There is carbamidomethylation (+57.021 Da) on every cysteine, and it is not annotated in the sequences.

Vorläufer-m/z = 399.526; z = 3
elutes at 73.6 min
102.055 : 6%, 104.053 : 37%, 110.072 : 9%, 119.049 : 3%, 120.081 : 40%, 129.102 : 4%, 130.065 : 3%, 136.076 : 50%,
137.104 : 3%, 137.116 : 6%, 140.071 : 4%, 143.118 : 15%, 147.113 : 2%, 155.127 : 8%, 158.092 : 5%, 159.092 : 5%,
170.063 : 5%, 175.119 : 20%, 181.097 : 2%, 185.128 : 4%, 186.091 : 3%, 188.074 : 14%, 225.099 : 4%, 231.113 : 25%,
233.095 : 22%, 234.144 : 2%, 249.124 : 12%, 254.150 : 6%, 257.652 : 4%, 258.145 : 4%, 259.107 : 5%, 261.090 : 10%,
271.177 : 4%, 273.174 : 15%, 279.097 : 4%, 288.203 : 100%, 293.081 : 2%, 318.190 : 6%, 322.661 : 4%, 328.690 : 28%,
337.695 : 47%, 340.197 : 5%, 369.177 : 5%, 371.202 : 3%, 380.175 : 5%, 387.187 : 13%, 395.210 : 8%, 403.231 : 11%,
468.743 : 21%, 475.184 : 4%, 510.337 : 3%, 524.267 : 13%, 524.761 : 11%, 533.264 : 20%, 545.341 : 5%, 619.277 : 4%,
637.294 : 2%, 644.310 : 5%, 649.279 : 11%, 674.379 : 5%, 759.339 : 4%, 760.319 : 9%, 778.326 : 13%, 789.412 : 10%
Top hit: MEFDEKELR, probability 70%; else MEFN[+0.9840]EKELR, probability 20%
Another sequence also explains some of the peaks.
Identified fragments, taking the likeliest candidate:
| m/z | ion |
|---|---|
| 102.055 | E immonium |
| 104.053 | M immonium |
| 120.081 | F immonium |
| 158.092 | y1-NH3 |
| 175.119 | y1 |
| 233.095 | a2 |
| 258.145 | internal EK |
| 261.090 | b2 |
| 271.177 | y2-NH3 |
| 273.174 | y4^2 |
| 288.203 | y2 |
| 328.690 | y5-H2O^2 |
| 337.695 | y5^2 |
| 369.177 | internal EKE-H2O |
| 387.187 | internal EKE |
| 395.210 | y6^2 |
| 468.743 | y7^2 |
| 533.264 | y8^2 |
| 545.341 | y4 |
| 674.379 | y5 |
| 789.412 | y6 |

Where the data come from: The analysed material came from Homo sapiens. Recorded for this sample: material: formalin-fixed paraffin-embedded tumor tissue; clinical group: diffuse large B-cell lymphoma; mixed: patient tumor and super-SILAC cell line standard; extract: tryptic peptides, strong anion exchange fractionation. The proteins were cleaved with trypsin. Acquired with HCD fragmentation.